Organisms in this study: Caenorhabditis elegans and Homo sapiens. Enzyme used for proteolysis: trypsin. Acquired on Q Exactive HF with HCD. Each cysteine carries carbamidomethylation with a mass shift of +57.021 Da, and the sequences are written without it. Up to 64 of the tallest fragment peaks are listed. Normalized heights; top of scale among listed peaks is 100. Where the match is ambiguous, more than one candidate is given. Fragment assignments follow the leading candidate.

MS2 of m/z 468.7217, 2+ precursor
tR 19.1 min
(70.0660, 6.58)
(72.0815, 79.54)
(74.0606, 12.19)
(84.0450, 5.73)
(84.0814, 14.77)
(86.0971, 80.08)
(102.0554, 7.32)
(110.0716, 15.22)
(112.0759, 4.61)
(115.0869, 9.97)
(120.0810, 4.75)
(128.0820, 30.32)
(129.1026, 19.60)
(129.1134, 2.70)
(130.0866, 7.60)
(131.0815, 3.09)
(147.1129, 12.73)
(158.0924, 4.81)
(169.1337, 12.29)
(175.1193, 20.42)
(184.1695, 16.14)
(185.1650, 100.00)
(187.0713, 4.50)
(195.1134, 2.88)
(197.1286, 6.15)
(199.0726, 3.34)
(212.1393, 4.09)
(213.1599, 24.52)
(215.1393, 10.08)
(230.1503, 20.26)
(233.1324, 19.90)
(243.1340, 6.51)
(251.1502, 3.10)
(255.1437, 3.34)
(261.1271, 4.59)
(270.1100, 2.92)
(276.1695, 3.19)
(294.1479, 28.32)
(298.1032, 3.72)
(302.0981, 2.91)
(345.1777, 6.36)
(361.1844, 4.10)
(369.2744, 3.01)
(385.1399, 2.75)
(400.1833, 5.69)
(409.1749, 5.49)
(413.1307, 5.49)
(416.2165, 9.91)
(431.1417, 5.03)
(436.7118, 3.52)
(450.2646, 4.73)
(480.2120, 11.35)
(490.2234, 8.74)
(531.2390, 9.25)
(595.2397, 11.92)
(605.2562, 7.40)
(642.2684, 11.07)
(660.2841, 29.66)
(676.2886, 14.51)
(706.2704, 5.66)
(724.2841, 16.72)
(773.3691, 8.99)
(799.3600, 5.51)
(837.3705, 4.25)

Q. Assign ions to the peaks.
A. 72.0815 immonium V; 84.0450 immonium E-H2O; 84.0814 immonium K-NH3; 86.0971 immonium L/I; 102.0554 immonium E; 129.1026 y1-H2O; 130.0866 y1-NH3; 147.1129 y1; 185.1650 a2; 187.0713 internal DA; 213.1599 b2; 215.1393 internal LE-CO; 230.1503 y2-CH4SO; 243.1340 internal LE; 294.1479 y2; 302.0981 internal DAD; 345.1777 y3-CH4SO; 409.1749 y3; 416.2165 y4-CH4SO; 431.1417 internal EDAD; 480.2120 y4; 531.2390 y5-CH4SO; 595.2397 y5; 660.2841 y6-CH4SO; 706.2704 y6-H2O; 724.2841 y6; 773.3691 y7-CH4SO; 837.3705 y7

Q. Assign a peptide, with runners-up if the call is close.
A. VLEDADM(ox)K - 99%

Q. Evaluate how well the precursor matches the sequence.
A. m/z calculated: 468.7208. Resulting error: +2.0 ppm.

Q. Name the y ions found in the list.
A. y1, y2, y3, y4, y5, y6 and y7.

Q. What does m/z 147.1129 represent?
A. That peak, m/z 147.1129, is y1: the last residue (K), charge 1+.